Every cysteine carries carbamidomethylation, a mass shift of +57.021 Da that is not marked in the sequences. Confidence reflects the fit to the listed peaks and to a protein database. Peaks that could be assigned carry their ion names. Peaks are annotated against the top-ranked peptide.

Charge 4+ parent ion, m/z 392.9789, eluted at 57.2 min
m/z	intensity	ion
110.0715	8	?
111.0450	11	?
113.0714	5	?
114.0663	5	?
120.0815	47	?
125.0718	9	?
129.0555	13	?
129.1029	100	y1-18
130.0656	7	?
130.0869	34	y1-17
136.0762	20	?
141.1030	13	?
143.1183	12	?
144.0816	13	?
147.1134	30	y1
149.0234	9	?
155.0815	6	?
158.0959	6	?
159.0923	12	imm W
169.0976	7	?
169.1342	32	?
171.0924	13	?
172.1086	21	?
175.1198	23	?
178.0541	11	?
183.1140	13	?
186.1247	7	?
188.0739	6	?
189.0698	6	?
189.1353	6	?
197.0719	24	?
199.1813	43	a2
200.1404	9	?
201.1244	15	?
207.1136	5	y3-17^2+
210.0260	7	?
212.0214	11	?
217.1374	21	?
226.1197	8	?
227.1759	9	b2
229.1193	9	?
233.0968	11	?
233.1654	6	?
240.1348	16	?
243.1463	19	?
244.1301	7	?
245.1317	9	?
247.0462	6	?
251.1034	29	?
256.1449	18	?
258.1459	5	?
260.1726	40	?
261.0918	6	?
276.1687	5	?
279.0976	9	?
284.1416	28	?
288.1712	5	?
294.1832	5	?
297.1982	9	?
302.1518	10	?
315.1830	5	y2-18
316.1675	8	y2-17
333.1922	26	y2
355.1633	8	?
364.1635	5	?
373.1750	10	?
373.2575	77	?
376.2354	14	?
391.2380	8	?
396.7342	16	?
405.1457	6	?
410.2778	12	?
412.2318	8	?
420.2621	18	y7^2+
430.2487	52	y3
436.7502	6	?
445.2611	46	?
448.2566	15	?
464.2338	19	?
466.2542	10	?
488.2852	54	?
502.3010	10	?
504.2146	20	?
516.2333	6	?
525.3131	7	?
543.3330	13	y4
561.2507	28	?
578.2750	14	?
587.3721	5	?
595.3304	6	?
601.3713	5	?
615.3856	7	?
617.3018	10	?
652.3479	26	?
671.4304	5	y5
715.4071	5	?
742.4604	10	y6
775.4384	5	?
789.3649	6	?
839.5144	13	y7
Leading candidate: LLMEKDPAKLPWK
Estimated confidence: 99%
Mods: none
Calculated monoisotopic mass: 1567.8796 Da
Precursor error: +4.4 ppm
Share of listed intensity explained: 25%
Neutral mass: 1567.886 Da
Residues whose order the peaks leave open: M3-D6
Likely interfering peptide: MGFGPFK (2+), giving b2 = 189.07, y2 = 294.18, y3 = 391.24, y4 = 448.26, y5 = 595.33, y6 = 652.35

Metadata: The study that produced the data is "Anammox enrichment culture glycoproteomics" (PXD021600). The study covers Candidatus Kuenenia stuttgartensis and Candidatus Brocadia sapporoensis. Bead-beating lysis, TCA precipitation, reduction/alkylation, trypsin digestion, HLB desalting, optional ZIC glycopeptide enrichment or in-gel digestion; nanoLC C18 on Q Exactive Plus, DDA top10 (MS2 17K or 140K resolution). Recorded for this sample: material: enrichment culture biomass. Protein digestion was performed with trypsin. The method of fragmentation was HCD.